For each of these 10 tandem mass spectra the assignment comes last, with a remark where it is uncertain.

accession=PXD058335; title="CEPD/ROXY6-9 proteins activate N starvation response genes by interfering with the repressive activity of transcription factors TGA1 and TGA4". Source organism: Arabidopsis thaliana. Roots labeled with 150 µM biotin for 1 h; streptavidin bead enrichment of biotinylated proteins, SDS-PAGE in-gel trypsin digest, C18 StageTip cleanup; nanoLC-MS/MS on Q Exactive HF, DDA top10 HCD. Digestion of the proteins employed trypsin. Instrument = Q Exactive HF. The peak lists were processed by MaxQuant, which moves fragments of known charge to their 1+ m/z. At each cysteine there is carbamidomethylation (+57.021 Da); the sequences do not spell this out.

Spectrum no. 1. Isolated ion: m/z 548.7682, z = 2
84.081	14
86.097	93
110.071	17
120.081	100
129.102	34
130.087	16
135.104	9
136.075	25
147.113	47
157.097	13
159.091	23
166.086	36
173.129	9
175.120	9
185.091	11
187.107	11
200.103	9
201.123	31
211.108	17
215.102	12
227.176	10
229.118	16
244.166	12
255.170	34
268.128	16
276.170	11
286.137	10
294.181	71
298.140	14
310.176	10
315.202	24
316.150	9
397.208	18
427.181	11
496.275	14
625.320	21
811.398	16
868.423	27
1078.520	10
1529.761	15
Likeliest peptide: [Formyl]-VTGWEVSYK
Reliability: favoured, 80%
Alternative assignments: VT[Formyl]GWEVSYK [outside chance, 10%]
Identified fragments for the leading candidate:
84.081	14	imm(K-NH3)
86.097	93	n/a
110.071	17	n/a
120.081	100	n/a
129.102	34	y1-H2O
130.087	16	y1-NH3
135.104	9	n/a
136.075	25	imm(Y)
147.113	47	y1
157.097	13	n/a
159.091	23	imm(W)
166.086	36	n/a
173.129	9	n/a
175.120	9	n/a
185.091	11	n/a
187.107	11	n/a
200.103	9	n/a
201.123	31	a2
211.108	17	b2-H2O
215.102	12	n/a
227.176	10	n/a
229.118	16	b2
244.166	12	n/a
255.170	34	n/a
268.128	16	b3-H2O
276.170	11	n/a
286.137	10	b3
294.181	71	n/a
298.140	14	int EVS-H2O
310.176	10	y2
315.202	24	n/a
316.150	9	int EVS
397.208	18	y3
427.181	11	n/a
496.275	14	y4
625.320	21	y5
811.398	16	y6
868.423	27	y7
1078.520	10	n/a
1529.761	15	n/a

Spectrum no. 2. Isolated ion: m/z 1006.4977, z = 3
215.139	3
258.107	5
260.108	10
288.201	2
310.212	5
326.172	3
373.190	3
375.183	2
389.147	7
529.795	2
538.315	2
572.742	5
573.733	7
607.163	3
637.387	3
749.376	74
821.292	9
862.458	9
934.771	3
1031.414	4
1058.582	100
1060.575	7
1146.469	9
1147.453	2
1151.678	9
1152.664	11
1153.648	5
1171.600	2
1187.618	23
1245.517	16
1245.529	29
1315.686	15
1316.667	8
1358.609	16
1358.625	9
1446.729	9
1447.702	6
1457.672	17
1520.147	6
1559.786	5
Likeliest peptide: TLCEDSDPIDVLVIMQEPVIPGCFLR selected as M+1
Reliability: secure, 98%
Identified fragments:
215.139	3	b2
258.107	5	int QE
260.108	10	int MQ
288.201	2	y2
310.212	5	int PVI
326.172	3	int DPI
373.190	3	int IMQ
375.183	2	n/a
389.147	7	int MQE
529.795	2	y9++
538.315	2	n/a
572.742	5	n/a
573.733	7	n/a
607.163	3	n/a
637.387	3	int PIDVLV
749.376	74	y6
821.292	9	b7
862.458	9	y7
934.771	3	n/a
1031.414	4	n/a
1058.582	100	y9
1060.575	7	n/a
1146.469	9	b10
1147.453	2	n/a
1151.678	9	n/a
1152.664	11	n/a
1153.648	5	n/a
1171.600	2	n/a
1187.618	23	y10
1245.517	16	n/a
1245.529	29	b11
1315.686	15	y11
1316.667	8	n/a
1358.609	16	b12
1358.625	9	n/a
1446.729	9	y12
1447.702	6	n/a
1457.672	17	b13
1520.147	6	n/a
1559.786	5	y13

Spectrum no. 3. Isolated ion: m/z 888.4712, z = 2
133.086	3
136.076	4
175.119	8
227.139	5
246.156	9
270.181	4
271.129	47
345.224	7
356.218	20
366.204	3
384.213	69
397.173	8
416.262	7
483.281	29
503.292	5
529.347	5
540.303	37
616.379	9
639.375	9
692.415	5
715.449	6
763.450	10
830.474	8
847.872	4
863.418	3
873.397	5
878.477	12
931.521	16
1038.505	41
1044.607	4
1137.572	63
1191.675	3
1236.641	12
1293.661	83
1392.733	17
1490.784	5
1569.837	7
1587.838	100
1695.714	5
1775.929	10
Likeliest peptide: [Formyl]-IELVGVVCDAYLAVAR
Reliability: probable, 90%
Identified fragments:
133.086	3	n/a
136.076	4	imm(Y)
175.119	8	y1
227.139	5	n/a
246.156	9	y2
270.181	4	int LVG
271.129	47	b2
345.224	7	y3
356.218	20	a3
366.204	3	b3-H2O
384.213	69	b3
397.173	8	n/a
416.262	7	y4
483.281	29	b4
503.292	5	n/a
529.347	5	y5
540.303	37	b5
616.379	9	n/a
639.375	9	b6
692.415	5	y6
715.449	6	n/a
763.450	10	y7
830.474	8	n/a
847.872	4	n/a
863.418	3	n/a
873.397	5	n/a
878.477	12	y8
931.521	16	n/a
1038.505	41	y9
1044.607	4	n/a
1137.572	63	y10
1191.675	3	n/a
1236.641	12	y11
1293.661	83	y12
1392.733	17	y13
1490.784	5	n/a
1569.837	7	n/a
1587.838	100	n/a
1695.714	5	n/a
1775.929	10	p

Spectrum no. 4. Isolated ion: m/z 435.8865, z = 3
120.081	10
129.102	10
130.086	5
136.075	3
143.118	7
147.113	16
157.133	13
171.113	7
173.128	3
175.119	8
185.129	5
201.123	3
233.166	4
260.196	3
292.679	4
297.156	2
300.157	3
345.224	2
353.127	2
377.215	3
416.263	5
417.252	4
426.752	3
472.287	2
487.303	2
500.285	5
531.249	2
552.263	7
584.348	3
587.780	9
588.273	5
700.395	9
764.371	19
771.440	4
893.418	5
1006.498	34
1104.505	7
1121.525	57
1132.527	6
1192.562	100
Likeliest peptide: LADLEAAPAAVAR with a calcium ion in place of two protons (+37.947 Da); the site is not settled
Reliability: probable, 90%
Identified fragments:
120.081	10	n/a
129.102	10	n/a
130.086	5	n/a
136.075	3	n/a
143.118	7	int AV-CO
147.113	16	n/a
157.133	13	a2
171.113	7	int AV
173.128	3	n/a
175.119	8	y1
185.129	5	b2
201.123	3	n/a
233.166	4	n/a
260.196	3	n/a
292.679	4	y6++
297.156	2	n/a
300.157	3	b3
345.224	2	y3
353.127	2	n/a
377.215	3	n/a
416.263	5	y4
417.252	4	n/a
426.752	3	n/a
472.287	2	n/a
487.303	2	y5
500.285	5	n/a
531.249	2	n/a
552.263	7	y11-H2O++
584.348	3	y6
587.780	9	y12-H2O++
588.273	5	y12-NH3++
700.395	9	n/a
764.371	19	n/a
771.440	4	n/a
893.418	5	y9
1006.498	34	y10
1104.505	7	y11-NH3
1121.525	57	y11
1132.527	6	n/a
1192.562	100	y12

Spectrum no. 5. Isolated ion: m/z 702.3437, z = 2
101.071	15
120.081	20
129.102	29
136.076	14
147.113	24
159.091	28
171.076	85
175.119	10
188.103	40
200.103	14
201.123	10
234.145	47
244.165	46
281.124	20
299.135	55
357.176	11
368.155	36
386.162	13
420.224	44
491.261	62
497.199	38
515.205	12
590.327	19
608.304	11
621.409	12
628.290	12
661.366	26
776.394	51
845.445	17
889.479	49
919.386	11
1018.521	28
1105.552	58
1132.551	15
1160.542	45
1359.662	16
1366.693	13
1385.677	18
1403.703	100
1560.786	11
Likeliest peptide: [Formyl]-AAQSEIDAVAWSK
Reliability: probable, 90%
Identified fragments:
101.071	15	imm(Q)
120.081	20	n/a
129.102	29	y1-H2O
136.076	14	n/a
147.113	24	y1
159.091	28	imm(W)
171.076	85	b2
175.119	10	n/a
188.103	40	n/a
200.103	14	int AQ
201.123	10	n/a
234.145	47	y2
244.165	46	n/a
281.124	20	b3-H2O
299.135	55	b3
357.176	11	int DAVA
368.155	36	b4-H2O
386.162	13	n/a
420.224	44	y3
491.261	62	y4
497.199	38	b5-H2O
515.205	12	b5
590.327	19	y5
608.304	11	y11-H2O++
621.409	12	n/a
628.290	12	b6
661.366	26	y6
776.394	51	y7
845.445	17	n/a
889.479	49	y8
919.386	11	n/a
1018.521	28	y9
1105.552	58	y10
1132.551	15	n/a
1160.542	45	n/a
1359.662	16	n/a
1366.693	13	n/a
1385.677	18	n/a
1403.703	100	n/a
1560.786	11	n/a

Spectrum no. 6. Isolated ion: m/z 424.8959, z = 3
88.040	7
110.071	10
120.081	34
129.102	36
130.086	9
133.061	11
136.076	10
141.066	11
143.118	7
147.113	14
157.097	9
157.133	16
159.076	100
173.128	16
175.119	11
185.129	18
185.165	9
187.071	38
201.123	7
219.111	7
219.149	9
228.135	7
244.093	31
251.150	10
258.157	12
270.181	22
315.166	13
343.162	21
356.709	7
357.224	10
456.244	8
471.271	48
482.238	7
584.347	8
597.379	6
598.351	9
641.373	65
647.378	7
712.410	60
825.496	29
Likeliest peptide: LVVGNTGTGYYK selected as M+1
Reliability: uncertain, 40%
Alternative assignments: SSSVSLAFFLSK [outside chance, 25%]; something else [outside chance, 35%]
Identified fragments for the leading candidate:
88.040	7	n/a
110.071	10	n/a
120.081	34	n/a
129.102	36	y1-H2O
130.086	9	y1-NH3
133.061	11	n/a
136.076	10	imm(Y)
141.066	11	n/a
143.118	7	n/a
147.113	14	y1
157.097	9	n/a
157.133	16	n/a
159.076	100	n/a
173.128	16	n/a
175.119	11	n/a
185.129	18	n/a
185.165	9	a2
187.071	38	n/a
201.123	7	n/a
219.111	7	n/a
219.149	9	n/a
228.135	7	n/a
244.093	31	n/a
251.150	10	n/a
258.157	12	n/a
270.181	22	n/a
315.166	13	n/a
343.162	21	n/a
356.709	7	n/a
357.224	10	n/a
456.244	8	n/a
471.271	48	n/a
482.238	7	n/a
584.347	8	b6
597.379	6	n/a
598.351	9	n/a
641.373	65	b7
647.378	7	n/a
712.410	60	n/a
825.496	29	n/a

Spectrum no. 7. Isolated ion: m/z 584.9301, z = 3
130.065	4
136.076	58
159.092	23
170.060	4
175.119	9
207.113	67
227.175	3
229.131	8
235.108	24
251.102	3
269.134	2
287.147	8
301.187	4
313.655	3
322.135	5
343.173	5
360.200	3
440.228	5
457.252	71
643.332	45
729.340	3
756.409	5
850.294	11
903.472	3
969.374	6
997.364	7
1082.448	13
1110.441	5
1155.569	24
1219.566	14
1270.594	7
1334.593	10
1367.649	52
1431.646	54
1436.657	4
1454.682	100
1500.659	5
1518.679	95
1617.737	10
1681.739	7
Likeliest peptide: AYSPDFM[Oxidation]FIWPNAR with a sodium ion in place of a proton (+21.982 Da) (unlocalised)
Reliability: probable, 90%
Identified fragments:
130.065	4	n/a
136.076	58	imm(Y)
159.092	23	imm(W)
170.060	4	n/a
175.119	9	y1
207.113	67	a2
227.175	3	n/a
229.131	8	y4++
235.108	24	b2
251.102	3	int YS
269.134	2	n/a
287.147	8	n/a
301.187	4	n/a
313.655	3	y5-NH3++
322.135	5	b3
343.173	5	y3-NH3
360.200	3	y3
440.228	5	y4-NH3
457.252	71	y4
643.332	45	y5
729.340	3	n/a
756.409	5	y6
850.294	11	b7
903.472	3	y7
969.374	6	a8
997.364	7	b8
1082.448	13	n/a
1110.441	5	b9
1155.569	24	n/a
1219.566	14	n/a
1270.594	7	y10-CH4SO
1334.593	10	y10
1367.649	52	y11-CH4SO
1431.646	54	y11
1436.657	4	n/a
1454.682	100	y12-CH4SO
1500.659	5	y12-H2O
1518.679	95	y12
1617.737	10	y13-CH4SO
1681.739	7	y13

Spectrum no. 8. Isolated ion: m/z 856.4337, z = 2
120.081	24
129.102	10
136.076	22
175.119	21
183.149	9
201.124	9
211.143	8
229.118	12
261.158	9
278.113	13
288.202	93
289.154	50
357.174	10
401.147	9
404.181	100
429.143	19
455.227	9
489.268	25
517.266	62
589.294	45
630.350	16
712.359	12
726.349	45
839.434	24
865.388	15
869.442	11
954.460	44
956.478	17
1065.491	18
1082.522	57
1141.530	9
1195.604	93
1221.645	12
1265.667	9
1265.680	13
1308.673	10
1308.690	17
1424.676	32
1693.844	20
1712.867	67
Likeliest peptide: [Formyl]-FLDILQDLHGEDLR
Reliability: favoured, 80%
Alternative assignments: something else [outside chance, 20%]
Identified fragments:
120.081	24	imm(F)
129.102	10	n/a
136.076	22	n/a
175.119	21	y1
183.149	9	n/a
201.124	9	int LD-CO
211.143	8	n/a
229.118	12	int LD
261.158	9	a2
278.113	13	n/a
288.202	93	y2
289.154	50	b2
357.174	10	int LQD
401.147	9	n/a
404.181	100	b3
429.143	19	n/a
455.227	9	n/a
489.268	25	a4
517.266	62	b4
589.294	45	y5
630.350	16	b5
712.359	12	y12++
726.349	45	y6
839.434	24	y7
865.388	15	n/a
869.442	11	n/a
954.460	44	y8
956.478	17	n/a
1065.491	18	y9-NH3
1082.522	57	y9
1141.530	9	n/a
1195.604	93	y10
1221.645	12	n/a
1265.667	9	n/a
1265.680	13	n/a
1308.673	10	n/a
1308.690	17	y11
1424.676	32	b12
1693.844	20	n/a
1712.867	67	n/a

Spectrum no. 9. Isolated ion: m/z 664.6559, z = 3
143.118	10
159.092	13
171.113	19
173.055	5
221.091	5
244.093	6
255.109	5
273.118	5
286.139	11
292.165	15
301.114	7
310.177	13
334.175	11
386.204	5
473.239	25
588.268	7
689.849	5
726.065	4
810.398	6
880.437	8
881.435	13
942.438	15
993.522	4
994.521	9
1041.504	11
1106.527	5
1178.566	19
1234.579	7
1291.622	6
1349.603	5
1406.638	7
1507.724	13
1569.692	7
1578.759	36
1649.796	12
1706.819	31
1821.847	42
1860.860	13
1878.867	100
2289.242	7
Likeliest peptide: LGDGAAESLHVK[Biotin]DYKY
Reliability: probable, 90%
Identified fragments:
143.118	10	a2
159.092	13	n/a
171.113	19	b2
173.055	5	int GD
221.091	5	n/a
244.093	6	int DGA
255.109	5	n/a
273.118	5	n/a
286.139	11	b3
292.165	15	y2-H2O
301.114	7	int GDGA
310.177	13	y2
334.175	11	n/a
386.204	5	n/a
473.239	25	y3
588.268	7	y4
689.849	5	y9++
726.065	4	n/a
810.398	6	n/a
880.437	8	n/a
881.435	13	n/a
942.438	15	y5
993.522	4	n/a
994.521	9	n/a
1041.504	11	y6
1106.527	5	n/a
1178.566	19	y7
1234.579	7	n/a
1291.622	6	n/a
1349.603	5	n/a
1406.638	7	n/a
1507.724	13	y10
1569.692	7	n/a
1578.759	36	y11
1649.796	12	y12
1706.819	31	y13
1821.847	42	y14
1860.860	13	y15-H2O
1878.867	100	y15
2289.242	7	n/a

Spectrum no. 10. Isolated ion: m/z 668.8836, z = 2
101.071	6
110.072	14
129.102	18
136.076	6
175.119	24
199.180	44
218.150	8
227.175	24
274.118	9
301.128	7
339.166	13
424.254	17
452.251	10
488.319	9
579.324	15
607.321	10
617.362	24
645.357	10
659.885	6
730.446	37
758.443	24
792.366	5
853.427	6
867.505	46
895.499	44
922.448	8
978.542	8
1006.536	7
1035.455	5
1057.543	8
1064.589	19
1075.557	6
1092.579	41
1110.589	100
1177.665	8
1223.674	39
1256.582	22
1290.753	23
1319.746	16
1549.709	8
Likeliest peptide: LLS[Formyl]QHLETVIR
Reliability: probable, 85%
Alternative assignments: something else [outside chance, 15%]
Identified fragments:
101.071	6	imm(Q)
110.072	14	imm(H)
129.102	18	n/a
136.076	6	n/a
175.119	24	y1
199.180	44	a2
218.150	8	n/a
227.175	24	b2
274.118	9	n/a
301.128	7	n/a
339.166	13	n/a
424.254	17	n/a
452.251	10	b4-H2O
488.319	9	y4
579.324	15	a5
607.321	10	b5
617.362	24	y5
645.357	10	n/a
659.885	6	n/a
730.446	37	y6
758.443	24	n/a
792.366	5	n/a
853.427	6	n/a
867.505	46	y7
895.499	44	n/a
922.448	8	n/a
978.542	8	y8-NH3
1006.536	7	n/a
1035.455	5	n/a
1057.543	8	n/a
1064.589	19	n/a
1075.557	6	n/a
1092.579	41	y9-H2O
1110.589	100	y9
1177.665	8	n/a
1223.674	39	y10
1256.582	22	n/a
1290.753	23	n/a
1319.746	16	n/a
1549.709	8	n/a